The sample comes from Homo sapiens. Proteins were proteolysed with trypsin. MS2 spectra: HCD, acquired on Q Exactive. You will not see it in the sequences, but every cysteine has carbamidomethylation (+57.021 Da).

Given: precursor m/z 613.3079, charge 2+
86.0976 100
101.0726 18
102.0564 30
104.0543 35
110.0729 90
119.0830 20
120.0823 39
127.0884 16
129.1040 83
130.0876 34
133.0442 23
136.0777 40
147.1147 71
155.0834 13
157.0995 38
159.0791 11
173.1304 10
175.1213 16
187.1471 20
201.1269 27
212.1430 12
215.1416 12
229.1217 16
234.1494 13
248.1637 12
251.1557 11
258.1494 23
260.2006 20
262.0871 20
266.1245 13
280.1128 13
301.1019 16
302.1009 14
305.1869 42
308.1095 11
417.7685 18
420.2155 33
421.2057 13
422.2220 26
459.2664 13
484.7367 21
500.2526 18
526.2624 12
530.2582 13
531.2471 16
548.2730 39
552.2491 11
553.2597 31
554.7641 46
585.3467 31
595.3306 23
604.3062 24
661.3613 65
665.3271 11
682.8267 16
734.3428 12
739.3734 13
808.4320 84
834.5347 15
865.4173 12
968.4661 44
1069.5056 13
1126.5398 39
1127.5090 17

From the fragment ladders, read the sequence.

Given a precursor m/z of 613.3079 and a charge of 2+, the neutral mass equals 1224.601 Da.

y-ion ladder, read starting at the C-terminus, from H2O plus a proton (19.018):
y1 147.1147: +128.0969 = K
y2 248.1637: +101.0490 = T
y3 305.1869: +57.0232 = G
y4 420.2155: +115.0286 = D
y5 548.2730: +128.0575 = Q
y6 661.3613: +113.0883 = L/I
y7 808.4320: +147.0707 = F
y8 968.4661: +160.0341 = C(+57.02)
y9 1069.5056: +101.0395 = T
y10 1126.5398: +57.0342 = G
Beyond the last y ion, up to the whole peptide (MH+): 99.07 = V

Take a proton (1.007) as the start and read the b series from the N-terminus:
b 157.0995: +156.0922 = a gap that fits R, or G + V (order open)
b 258.1494: +101.0499 = T

Record: peptide VGTCFLQDGTK, matched; mass 1224.581 Da, calculated. The steps do not tell L from I, so the letters chosen there are not shown by the ladders.

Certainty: 99%
Peaks accounted for: immonium L/I 86.0976; y7 808.4320; a2 129.1040; y1 147.1147; y6 661.3613; y10-H2O^2 554.7641; y8 968.4661; y3 305.1869; y5 548.2730; immonium F 120.0823; y10 1126.5398; b2 157.0995; y1-NH3 130.0876; y4 420.2155; p-H2O^2 604.3062; b3 258.1494; immonium C(cam) 133.0442; y8^2 484.7367; TC internal 262.0871; immonium Q 101.0726; y5-NH3 531.2471; y5-NH3^2 266.1245; y9 1069.5056; y2 248.1637; CF internal 308.1095; GT internal 159.0791